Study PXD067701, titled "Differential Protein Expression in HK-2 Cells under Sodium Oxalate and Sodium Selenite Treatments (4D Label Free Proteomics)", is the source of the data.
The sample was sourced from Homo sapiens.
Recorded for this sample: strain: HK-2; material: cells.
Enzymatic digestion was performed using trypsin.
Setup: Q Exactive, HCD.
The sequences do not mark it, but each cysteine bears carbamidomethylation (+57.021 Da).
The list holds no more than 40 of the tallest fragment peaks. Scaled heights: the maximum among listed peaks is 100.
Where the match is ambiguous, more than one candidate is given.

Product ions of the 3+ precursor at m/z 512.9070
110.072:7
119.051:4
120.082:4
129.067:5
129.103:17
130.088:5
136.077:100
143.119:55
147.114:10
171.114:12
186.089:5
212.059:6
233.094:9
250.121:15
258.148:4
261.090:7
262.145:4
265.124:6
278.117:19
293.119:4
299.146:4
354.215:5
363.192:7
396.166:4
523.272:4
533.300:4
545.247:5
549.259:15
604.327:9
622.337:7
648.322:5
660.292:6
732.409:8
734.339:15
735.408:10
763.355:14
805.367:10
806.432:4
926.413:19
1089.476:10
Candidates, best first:
1. GLYNYYDDEKEK - 99%
Modifications: none | Calculated monoisotopic mass: 1535.6780 Da | Precursor mass error: +13.8 ppm | Bonds covered: 7 of 11 | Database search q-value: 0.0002 | From protein: Serpin H1 (SERPINH1, P50454) | Location: 241-252 | Organism: Homo sapiens | Neutral mass: 1535.699 Da | Specificity: one end was not made by the enzyme | Residues whose order the peaks leave open: G1-L2, Y3-N4, E9-E11
Ions assigned: y1 147.114; y4 533.300; y5 648.322; y6 763.355; y7 926.413; y8 1089.476; y8 2+ 545.247; b2 171.114; y1-H2O 129.103; y1-NH3 130.088; y2-H2O 258.148; a2 143.119; internal YN-CO 250.121; internal YN 278.117; imm(Y) 136.077